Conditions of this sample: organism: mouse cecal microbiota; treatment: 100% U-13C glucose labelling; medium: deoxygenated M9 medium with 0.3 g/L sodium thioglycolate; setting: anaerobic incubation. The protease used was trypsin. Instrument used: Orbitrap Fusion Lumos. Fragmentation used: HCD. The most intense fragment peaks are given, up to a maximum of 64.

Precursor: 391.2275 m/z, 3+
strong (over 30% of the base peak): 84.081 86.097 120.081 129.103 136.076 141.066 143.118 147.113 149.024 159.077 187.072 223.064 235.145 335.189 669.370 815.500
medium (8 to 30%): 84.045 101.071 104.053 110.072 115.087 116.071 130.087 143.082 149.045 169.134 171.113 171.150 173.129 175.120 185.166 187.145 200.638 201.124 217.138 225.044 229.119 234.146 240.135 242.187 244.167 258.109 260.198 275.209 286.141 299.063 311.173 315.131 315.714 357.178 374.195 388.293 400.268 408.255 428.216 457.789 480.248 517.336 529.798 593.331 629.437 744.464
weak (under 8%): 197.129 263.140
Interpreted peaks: {"imm Q-NH3": 84.045, "imm K-NH3": 84.081, "imm L/I": 86.097, "imm Q": 101.071, "y1-H2O": 129.103, "y1-NH3": 130.087, "y1": 147.113, "a2": 159.077, "b2": 187.072, "b3": 258.109, "y2": 275.209, "int(DAV)": 286.141, "int(ADQ)": 315.131, "b4": 357.178, "y3": 388.293, "y7++": 408.255, "b5": 428.216, "y8++": 457.789, "y5": 629.437, "y6": 744.464, "y7": 815.500}
Assignment: ADAVADQLIKK (99%)
PTMs: none | Molecular formula: C51H90N14O17 | Monoisotopic mass: 1170.6608 Da | Error: -0.1 ppm | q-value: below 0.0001 | Measured neutral mass: 1170.661 Da